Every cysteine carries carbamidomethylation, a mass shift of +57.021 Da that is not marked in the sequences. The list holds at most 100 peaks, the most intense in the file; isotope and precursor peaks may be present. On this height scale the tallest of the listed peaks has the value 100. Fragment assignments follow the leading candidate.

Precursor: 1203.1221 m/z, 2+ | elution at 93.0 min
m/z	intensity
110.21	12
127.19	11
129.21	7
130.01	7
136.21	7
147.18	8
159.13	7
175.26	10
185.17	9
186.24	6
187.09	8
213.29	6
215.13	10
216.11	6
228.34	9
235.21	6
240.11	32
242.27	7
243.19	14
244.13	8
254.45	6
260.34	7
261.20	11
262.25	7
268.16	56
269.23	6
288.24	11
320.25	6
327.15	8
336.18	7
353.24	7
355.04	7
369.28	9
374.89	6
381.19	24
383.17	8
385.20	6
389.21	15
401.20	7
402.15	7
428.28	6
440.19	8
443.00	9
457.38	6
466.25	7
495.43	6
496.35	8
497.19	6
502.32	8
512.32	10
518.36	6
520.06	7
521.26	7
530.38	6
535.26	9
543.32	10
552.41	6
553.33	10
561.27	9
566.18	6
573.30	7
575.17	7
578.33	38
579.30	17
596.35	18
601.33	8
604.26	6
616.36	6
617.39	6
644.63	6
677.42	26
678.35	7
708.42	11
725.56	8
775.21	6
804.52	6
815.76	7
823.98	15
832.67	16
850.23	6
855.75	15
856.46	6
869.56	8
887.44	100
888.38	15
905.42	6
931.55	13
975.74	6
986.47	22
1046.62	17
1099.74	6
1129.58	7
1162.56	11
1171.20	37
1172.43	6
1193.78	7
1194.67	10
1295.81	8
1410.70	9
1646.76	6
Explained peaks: y7 (887.44), b2 (268.16), b5-H2O (578.33), a2 (240.11), b6-H2O or y5 (677.42), b3 (381.19), y8 (986.47), b5 (596.35), b9 (1046.62), b7 (832.67), y7 isotope (888.38), b8 (931.55), Imm-H (110.21), a1 (127.19), a3 (353.24), y1-H2O (130.01), y4 (521.26), a7 (804.52), b4 (495.43)
Sequence: [Delta:H(2)C(2)]-QLINTVHVDM[Oxidation]LIVPLRDEEE, strong
Modifications: an acetaldehyde adduct on the N-terminus and oxidation on M10
Monoisotopic mass: 2404.2308 Da
Mass error: -0.5 ppm
Intensity explained: 40%
Measured neutral mass: 2404.230 Da
Residues whose order the peaks leave open: Q1-L2, V6-H7, M10-I12, P14-R16, D17-E20

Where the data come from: Conditions of this sample: organism: Salmonella enterica serovar Typhimurium; material: cells; medium: M9CA medium with glucose. Digestion of the proteins employed trypsin. Instrument = Orbitrap Fusion Lumos. Low-resolution MS/MS; allow 0.5 m/z on fragment masses.